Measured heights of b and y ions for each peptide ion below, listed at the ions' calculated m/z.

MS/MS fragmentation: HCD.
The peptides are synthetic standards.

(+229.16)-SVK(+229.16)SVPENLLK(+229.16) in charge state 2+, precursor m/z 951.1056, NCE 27
376.276|35 = y1
416.271|5 = b2
489.360|10 = y2
602.444|4 = y3
650.387|3 = b8^2+
706.929|7 = b9^2+
716.487|10 = y4
743.474|9 = y9^2+
763.471|18 = b10^2+
773.529|11 = b3
793.008|9 = y10^2+
860.561|9 = b4
942.582|100 = y6
959.629|42 = b5
1041.651|5 = y7
1128.683|8 = y8
1185.724|8 = b7
1299.767|2 = b8
1412.851|6 = b9
1485.940|3 = y9
1525.935|10 = b10

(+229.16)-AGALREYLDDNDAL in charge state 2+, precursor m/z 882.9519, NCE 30
203.139|1 = y2
301.207|4 = b1
429.266|2 = b3
495.782|1 = b7^2+
542.350|2 = b4
552.324|4 = b8^2+
609.838|40 = b9^2+
667.351|55 = b10^2+
698.451|1 = b5
724.373|6 = b11^2+
781.886|100 = b12^2+
817.405|32 = b13^2+
827.494|1 = b6
1103.641|1 = b8
1218.668|1 = b9
1464.697|2 = y13

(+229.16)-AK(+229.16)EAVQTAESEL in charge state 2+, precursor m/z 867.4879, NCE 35
132.102|2 = y1
261.145|2 = y2
301.207|4 = b1
348.177|3 = y3
543.340|100 = b6^2+
593.863|93 = b7^2+
629.382|67 = b8^2+
658.465|4 = b2
693.903|98 = b9^2+
737.419|34 = b10^2+
787.508|15 = b3
801.941|18 = b11^2+
858.545|23 = b4
957.613|24 = b5
1085.672|19 = b6
1186.720|7 = b7
1257.757|6 = b8
1386.799|5 = b9

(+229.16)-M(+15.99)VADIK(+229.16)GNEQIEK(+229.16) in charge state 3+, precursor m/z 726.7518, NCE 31
376.276|26 = y1
377.206|10 = b1
476.274|6 = b2
505.318|21 = y2
547.311|3 = b3
566.844|6 = b6^2+
618.402|12 = y3
652.376|6 = b8^2+
662.338|32 = b4
702.417|11 = y8^2+
716.897|12 = b9^2+
746.461|14 = y4
758.959|100 = y9^2+
780.926|12 = b10^2+
816.472|11 = y10^2+
837.468|5 = b11^2+
851.991|22 = y11^2+
875.504|6 = y5
901.525|27 = y12^2+
989.547|4 = y6
1046.568|15 = y7

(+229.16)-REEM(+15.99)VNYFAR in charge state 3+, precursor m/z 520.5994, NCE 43
175.119|100 = y1
193.639|16 = b1^2+
197.116|2 = y3^2+
246.156|22 = y2
258.161|15 = b2^2+
322.682|59 = b3^2+
386.271|3 = b1
393.224|35 = y3
396.200|6 = b4^2+
445.734|2 = b5^2+
502.755|18 = b6^2+
515.314|4 = b2
556.288|35 = y4
584.287|5 = b7^2+
644.357|10 = b3
670.331|51 = y5
769.399|12 = y6

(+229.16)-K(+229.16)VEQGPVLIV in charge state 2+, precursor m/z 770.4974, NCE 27
231.170|3 = y2
500.813|4 = b5^2+
549.340|3 = b6^2+
598.874|41 = b7^2+
655.416|100 = b8^2+
711.958|78 = b9^2+
815.539|2 = b3
943.598|2 = b4
1000.619|2 = b5
1196.740|2 = b7
1309.824|1 = b8

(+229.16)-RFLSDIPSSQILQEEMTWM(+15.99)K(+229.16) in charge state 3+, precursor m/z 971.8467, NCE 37
376.276|50 = y1
386.271|5 = b1
424.745|58 = b5^2+
481.287|10 = b6^2+
523.311|27 = y2
529.813|8 = b7^2+
573.329|11 = b8^2+
616.845|20 = b9^2+
680.875|100 = b10^2+
709.390|21 = y3
737.417|43 = b11^2+
793.959|19 = b12^2+
810.438|19 = y4
848.483|81 = b5
857.988|14 = b13^2+
922.509|10 = b14^2+
941.479|9 = y5
961.567|27 = b6
987.031|10 = b15^2+
1052.551|3 = b16^2+
1070.521|5 = y6
1145.652|4 = b8
1199.564|5 = y7
1232.684|6 = b9
1264.634|6 = y19^2+
1327.622|3 = y8
1360.742|12 = b10
1440.706|2 = y9
1473.826|3 = b11

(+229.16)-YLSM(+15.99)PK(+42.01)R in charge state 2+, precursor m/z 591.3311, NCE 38
175.119|100 = y1
345.224|4 = y2
393.234|85 = b1
442.277|33 = y3
506.318|51 = b2
593.350|72 = b3
740.385|28 = b4
789.429|12 = y6
1007.543|7 = b6

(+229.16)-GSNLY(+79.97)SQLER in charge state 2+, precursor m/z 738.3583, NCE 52
175.119|85 = y1
287.192|20 = b1
304.162|12 = y2
374.224|25 = b2
417.246|7 = y3
488.267|100 = b3
545.304|3 = y4
601.351|50 = b4
632.336|5 = y5
844.380|6 = b5
931.412|2 = b6